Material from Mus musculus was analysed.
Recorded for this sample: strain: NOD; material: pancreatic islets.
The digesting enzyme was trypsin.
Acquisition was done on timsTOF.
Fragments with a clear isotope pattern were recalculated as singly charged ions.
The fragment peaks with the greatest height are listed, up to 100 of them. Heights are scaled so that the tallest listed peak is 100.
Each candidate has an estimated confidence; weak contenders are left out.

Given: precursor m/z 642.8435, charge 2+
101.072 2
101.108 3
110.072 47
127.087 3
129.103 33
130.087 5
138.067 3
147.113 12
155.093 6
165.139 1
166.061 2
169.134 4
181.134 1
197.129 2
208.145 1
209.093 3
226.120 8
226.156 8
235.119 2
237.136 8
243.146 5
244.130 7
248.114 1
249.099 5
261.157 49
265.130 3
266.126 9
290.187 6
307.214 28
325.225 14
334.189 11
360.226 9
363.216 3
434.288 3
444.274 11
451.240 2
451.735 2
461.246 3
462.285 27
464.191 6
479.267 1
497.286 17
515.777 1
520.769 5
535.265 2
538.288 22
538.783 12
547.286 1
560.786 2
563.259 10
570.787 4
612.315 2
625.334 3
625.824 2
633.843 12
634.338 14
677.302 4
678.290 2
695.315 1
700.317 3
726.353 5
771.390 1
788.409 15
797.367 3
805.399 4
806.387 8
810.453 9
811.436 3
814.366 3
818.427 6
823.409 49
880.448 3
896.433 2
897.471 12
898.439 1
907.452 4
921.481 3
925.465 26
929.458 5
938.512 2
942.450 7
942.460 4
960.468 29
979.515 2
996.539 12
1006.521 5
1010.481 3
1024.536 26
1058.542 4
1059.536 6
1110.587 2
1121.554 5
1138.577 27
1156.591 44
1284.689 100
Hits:
* KPVHPNDHVNK [near certain]
Chemical formula: C56H89N19O16 | Calculated monoisotopic mass: 1283.6735 Da | Precursor mass error: -0.8 ppm | Share of listed intensity explained: 81% | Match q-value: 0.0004 | Stretches of unproven order: none
Explained peaks:
101.108,a1
110.072,immonium H
129.103,y1-H2O
130.087,y1-NH3
147.113,y1
169.134,internal-PV-CO
197.129,internal-PV
208.145,b2-H2O
226.156,b2
235.119,internal-HP
237.136,internal-VH
243.146,y2-H2O
244.130,y2-NH3
261.157,y2
307.214,b3-H2O
325.225,b3
334.189,internal-PVH
360.226,y3
434.288,a4
444.274,b4-H2O
462.285,b4
464.191,internal-HPND
497.286,y4
560.786,b10-H2O++
563.259,internal-PNDHV
612.315,y5
633.843,parent-H2O++
634.338,parent-NH3++
677.302,internal-PNDHVN
726.353,y6
788.409,b7
805.399,y7-H2O
806.387,y7-NH3
823.409,y7
897.471,a8
907.452,b8-H2O
925.465,b8
942.450,y8-H2O
960.468,y8
996.539,a9
1006.521,b9-H2O
1024.536,b9
1059.536,y9
1110.587,a10
1121.554,b10-NH3
1138.577,b10
1156.591,y10
1284.689,parent